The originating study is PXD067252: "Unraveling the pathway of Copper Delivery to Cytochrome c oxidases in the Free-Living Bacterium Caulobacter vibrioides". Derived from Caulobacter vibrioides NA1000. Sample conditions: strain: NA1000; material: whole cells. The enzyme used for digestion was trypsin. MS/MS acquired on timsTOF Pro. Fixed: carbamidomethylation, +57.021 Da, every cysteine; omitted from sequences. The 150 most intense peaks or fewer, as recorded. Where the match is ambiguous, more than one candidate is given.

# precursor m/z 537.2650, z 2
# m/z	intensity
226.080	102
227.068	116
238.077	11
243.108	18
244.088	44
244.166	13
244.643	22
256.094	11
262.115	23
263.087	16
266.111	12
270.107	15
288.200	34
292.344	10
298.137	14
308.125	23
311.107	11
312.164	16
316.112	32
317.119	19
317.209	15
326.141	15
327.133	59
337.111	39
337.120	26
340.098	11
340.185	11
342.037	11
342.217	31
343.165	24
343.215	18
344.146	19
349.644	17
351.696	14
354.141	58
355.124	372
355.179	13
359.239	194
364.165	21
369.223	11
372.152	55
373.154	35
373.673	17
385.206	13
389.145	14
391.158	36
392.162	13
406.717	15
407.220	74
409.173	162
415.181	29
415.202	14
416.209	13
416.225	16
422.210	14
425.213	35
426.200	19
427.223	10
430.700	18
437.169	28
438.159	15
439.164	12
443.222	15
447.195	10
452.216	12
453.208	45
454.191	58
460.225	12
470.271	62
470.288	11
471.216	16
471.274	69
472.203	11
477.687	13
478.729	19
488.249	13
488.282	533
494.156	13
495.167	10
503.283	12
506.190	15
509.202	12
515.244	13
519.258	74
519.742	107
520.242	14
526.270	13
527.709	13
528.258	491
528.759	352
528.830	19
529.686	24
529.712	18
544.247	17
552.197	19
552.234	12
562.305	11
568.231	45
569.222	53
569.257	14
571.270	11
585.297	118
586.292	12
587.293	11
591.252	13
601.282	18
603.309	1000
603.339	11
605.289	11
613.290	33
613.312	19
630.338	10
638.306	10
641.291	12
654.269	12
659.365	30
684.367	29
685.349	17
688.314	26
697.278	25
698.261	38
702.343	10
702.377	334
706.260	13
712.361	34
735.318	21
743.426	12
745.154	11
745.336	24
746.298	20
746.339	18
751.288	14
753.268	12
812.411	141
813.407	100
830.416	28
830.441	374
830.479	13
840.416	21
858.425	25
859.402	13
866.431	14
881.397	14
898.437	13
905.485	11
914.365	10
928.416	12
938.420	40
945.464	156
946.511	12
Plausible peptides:
1. QDQVDEALR	99%
Monoisotopic mass: 1072.5149 Da
Precursor mass error: +0.5 ppm
Explained intensity: 69%
Bonds covered: 7 of 8
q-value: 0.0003
From protein: Zn-dependent protease TldD (CCNA_03522, A0A0H3CDI5)
Protein positions: 220-228
Organism: Caulobacter vibrioides
Neutral mass: 1072.515 Da
Specificity: one end was not made by the enzyme
Residues the ladder does not order: L8-R9
Identified fragments: 288.200 = y2 | 359.239 = y3 | 488.282 = y4 | 244.643 = y4++ | 603.309 = y5 | 702.377 = y6 | 351.696 = y6++ | 830.441 = y7 | 945.464 = y8 | 244.088 = b2 | 372.152 = b3 | 471.216 = b4 | 342.217 = y3-NH3 | 470.271 = y4-H2O | 585.297 = y5-H2O | 586.292 = y5-NH3 | 684.367 = y6-H2O | 685.349 = y6-NH3 | 812.411 = y7-H2O | 406.717 = y7-H2O++ | 226.080 = b2-H2O | 227.068 = b2-NH3 | 354.141 = b3-H2O | 355.124 = b3-NH3 | 453.208 = b4-H2O | 454.191 = b4-NH3 | 568.231 = b5-H2O | 569.222 = b5-NH3 | 697.278 = b6-H2O | 698.261 = b6-NH3 | 881.397 = b8-H2O | 443.222 = a4 | 528.258 = p-H2O++ | 316.112 = internal DEA | 344.146 = internal VDE | 415.181 = internal VDEA | 472.203 = internal QVDE | 528.759 = p-H2O++ M+1 | 813.407 = y7-H2O M+1